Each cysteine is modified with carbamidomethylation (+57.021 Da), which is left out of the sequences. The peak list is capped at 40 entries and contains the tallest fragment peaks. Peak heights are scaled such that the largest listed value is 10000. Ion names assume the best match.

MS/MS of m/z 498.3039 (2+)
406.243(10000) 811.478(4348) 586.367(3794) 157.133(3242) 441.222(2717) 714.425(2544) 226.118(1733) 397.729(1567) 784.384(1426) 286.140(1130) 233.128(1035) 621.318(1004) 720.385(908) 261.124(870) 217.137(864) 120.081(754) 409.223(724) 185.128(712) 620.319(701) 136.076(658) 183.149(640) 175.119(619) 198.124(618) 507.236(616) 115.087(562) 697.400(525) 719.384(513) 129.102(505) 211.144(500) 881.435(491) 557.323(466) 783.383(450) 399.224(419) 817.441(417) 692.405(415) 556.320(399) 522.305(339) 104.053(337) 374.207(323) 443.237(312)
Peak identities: 175.12 (y1 +R), 586.37 (y5), 714.43 (y6 +Q), 811.48 (y7 +P), 406.24 (y7^2), 185.13 (b2 +AI), 697.40 (y6-NH3), 397.73 (y7-NH3^2), 157.13 (a2), 198.12 (internal PQ-CO), 226.12 (internal PQ)
ID: AIPQGIQIR
Estimated confidence: 99%
Competing matches: none
Modified residues: none
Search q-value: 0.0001
Source protein: Glycine dehydrogenase (decarboxylating) (gcvP, A0A6N2SGA2)
Protein's organism: Bacteroides intestinalis
Likely co-fragmented peptide: LPYLANM[+15.9949]R (2+, m/z 497.26): 211.14 (b2), 374.21 (b3), 507.24 (y4), 620.32 (y5), 783.38 (y6)

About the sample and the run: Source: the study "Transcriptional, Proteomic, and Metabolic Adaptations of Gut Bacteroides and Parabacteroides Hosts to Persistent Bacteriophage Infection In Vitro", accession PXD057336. Proteolysis was carried out with trypsin. Fragmentation: HCD; instrument: Orbitrap Exploris 480.